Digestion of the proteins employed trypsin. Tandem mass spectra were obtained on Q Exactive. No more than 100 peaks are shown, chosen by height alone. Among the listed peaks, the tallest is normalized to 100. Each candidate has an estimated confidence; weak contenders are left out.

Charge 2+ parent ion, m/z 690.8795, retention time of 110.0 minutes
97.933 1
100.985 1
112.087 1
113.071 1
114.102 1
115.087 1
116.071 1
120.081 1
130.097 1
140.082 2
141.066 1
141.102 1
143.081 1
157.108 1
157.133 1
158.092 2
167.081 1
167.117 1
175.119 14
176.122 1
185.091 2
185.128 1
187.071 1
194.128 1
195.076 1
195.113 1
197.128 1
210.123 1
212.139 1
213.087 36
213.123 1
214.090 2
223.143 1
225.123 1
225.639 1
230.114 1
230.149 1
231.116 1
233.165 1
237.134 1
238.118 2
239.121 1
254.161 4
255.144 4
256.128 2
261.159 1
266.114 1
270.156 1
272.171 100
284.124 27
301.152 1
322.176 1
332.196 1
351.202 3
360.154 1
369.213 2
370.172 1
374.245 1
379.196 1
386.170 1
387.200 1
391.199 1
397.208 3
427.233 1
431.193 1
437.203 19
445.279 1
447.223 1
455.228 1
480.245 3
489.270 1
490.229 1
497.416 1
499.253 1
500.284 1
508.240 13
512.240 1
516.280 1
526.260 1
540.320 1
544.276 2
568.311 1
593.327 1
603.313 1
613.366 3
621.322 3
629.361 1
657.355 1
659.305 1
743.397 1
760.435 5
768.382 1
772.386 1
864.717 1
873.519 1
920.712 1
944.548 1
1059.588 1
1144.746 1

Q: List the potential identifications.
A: [-17.0265]-QLPDALFIIDPR (prob. 0.99)

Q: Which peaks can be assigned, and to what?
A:
112.087: imm. R-NH3
120.081: imm. F
157.108: y1-H2O
157.133: internal AL-CO
158.092: y1-NH3
175.119: y1
176.122: y1 M+1
185.091: internal PD-CO
185.128: internal AL
187.071: internal DA
197.128: a2
213.087: internal PD
214.090: internal PD M+1
225.123: b2
233.165: internal LF-CO
254.161: y2-H2O
255.144: y2-NH3
261.159: internal LF
272.171: y2
284.124: internal PDA
322.176: b3
332.196: internal ALF
370.172: y3-NH3
374.245: internal LFI
387.200: y3
397.208: internal LPDA
437.203: b4
445.279: internal ALFI
447.223: internal DALF
480.245: a5
489.270: internal FIID
490.229: b5-H2O
500.284: y4
508.240: b5
544.276: internal PDALF
593.327: a6
603.313: b6-H2O
613.366: y5
621.322: b6
657.355: internal PDALFI
760.435: y6
873.519: y7
944.548: y8
1059.588: y9

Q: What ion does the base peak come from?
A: The peak at m/z 272.171 is assigned to y2, which represents the last 2 residues (PR), charge 1+.

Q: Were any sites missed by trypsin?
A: No missed cleavages.

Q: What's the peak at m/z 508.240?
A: m/z 508.240 is due to b5, that is, the first 5 residues (QLPDA), charge 1+.